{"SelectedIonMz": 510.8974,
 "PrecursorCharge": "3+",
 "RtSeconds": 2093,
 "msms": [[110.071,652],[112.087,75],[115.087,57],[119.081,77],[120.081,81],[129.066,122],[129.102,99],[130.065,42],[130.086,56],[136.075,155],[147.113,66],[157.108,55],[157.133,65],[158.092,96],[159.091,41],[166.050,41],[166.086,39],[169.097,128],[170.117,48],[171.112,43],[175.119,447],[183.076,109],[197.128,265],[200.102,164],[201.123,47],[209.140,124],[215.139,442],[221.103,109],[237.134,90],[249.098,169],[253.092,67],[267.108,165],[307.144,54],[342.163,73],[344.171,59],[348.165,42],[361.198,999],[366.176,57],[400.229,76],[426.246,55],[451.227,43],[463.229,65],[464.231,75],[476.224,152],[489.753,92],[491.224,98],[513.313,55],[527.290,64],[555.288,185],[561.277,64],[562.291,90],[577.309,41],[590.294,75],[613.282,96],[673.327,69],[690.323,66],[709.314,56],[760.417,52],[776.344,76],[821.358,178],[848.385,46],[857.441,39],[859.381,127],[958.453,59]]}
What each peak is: 175.119: y1 | 361.198: y2 | 476.224: y3 | 613.282: y4 | 307.144: y4^2 | 776.344: y5 | 157.108: y1-H2O | 158.092: y1-NH3 | 344.171: y2-NH3 | 859.381: y6-CH4SO | 958.453: y7-CH4SO | 491.224: b4-H2O | 590.294: b5-H2O | 215.139: a2 | 209.140: internal HV-CO | 237.134: internal HV | 249.098: internal EH-H2O | 253.092: internal HD | 267.108: internal EH | 348.165: internal EHV-H2O | 366.176: internal EHV | 110.071: imm. H | 112.087: imm. R-NH3 | 136.075: imm. Y | 159.091: imm. W
Best match: EIEHVM[Oxidation]YHDWR
P(correct): 99%
Other contenders: none found
Modified residues: oxidation on M6
Theoretical neutral mass: 1529.6721 Da
Precursor mass error: -1.2 ppm
Intensity explained: 59%
Bond coverage: 5 of 10
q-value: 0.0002
Protein: Small ribosomal subunit protein mS34 (MRPS34, P82930)
Protein positions: 130-140
Order not fixed by the main ion series: E1-M6

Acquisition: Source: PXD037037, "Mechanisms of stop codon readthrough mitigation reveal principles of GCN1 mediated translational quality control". Organisms in this study: Caenorhabditis elegans and Homo sapiens. Worm lysates were used for GFP-Trap or UV-crosslinked biotinylated-probe mRNA pull-down. Bound proteins were digested on-bead with the iST kit (trypsin) and measured label-free on a Q Exactive HF. Enzymatic digestion was performed using trypsin. The fragmentation method was HCD, and the measurements were made on Q Exactive HF.